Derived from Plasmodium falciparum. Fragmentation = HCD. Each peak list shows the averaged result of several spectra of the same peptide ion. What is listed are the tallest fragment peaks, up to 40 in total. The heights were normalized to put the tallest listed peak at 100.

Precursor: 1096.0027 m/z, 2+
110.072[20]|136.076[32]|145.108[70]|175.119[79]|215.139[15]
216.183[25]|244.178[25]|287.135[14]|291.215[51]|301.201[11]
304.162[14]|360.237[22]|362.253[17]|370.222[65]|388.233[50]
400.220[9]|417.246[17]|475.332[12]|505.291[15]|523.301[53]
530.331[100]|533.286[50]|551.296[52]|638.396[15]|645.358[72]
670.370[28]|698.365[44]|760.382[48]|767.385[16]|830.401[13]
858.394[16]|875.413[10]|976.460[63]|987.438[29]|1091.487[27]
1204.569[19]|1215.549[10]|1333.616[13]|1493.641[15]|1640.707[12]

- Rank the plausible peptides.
  [iTRAQ4plex]-VGSYFC[Carbamidomethyl]EIDTDDDIIER (99%)

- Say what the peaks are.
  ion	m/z
y1	175.119
y2	304.162
y3	417.246
y4	530.331
y5	645.358
y6	760.382
y7	875.413
y8	976.460
y9	1091.487
y10	1204.569
y11	1333.616
y12	1493.641
y13	1640.707
b1	244.178
b2	301.201
b3	388.233
b4	551.296
b5	698.365
b6	858.394
b7	987.438
b9	1215.549
y2-NH3	287.135
y3-NH3	400.220
b3-H2O	370.222
b4-H2O	533.286
a1	216.183
a3	360.237
a4	523.301
a5	670.370
a6	830.401
immonium Y	136.076
tag ion	145.108

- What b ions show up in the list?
  b1, b2, b3, b4, b5, b6, b7 and b9.

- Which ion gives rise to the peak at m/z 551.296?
  mz=551.296; ion=b4; description=the first 4 residues (VGSY), charge 1+

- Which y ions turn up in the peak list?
  y1, y2, y3, y4, y5, y6, y7, y8, y9, y10, y11, y12 and y13.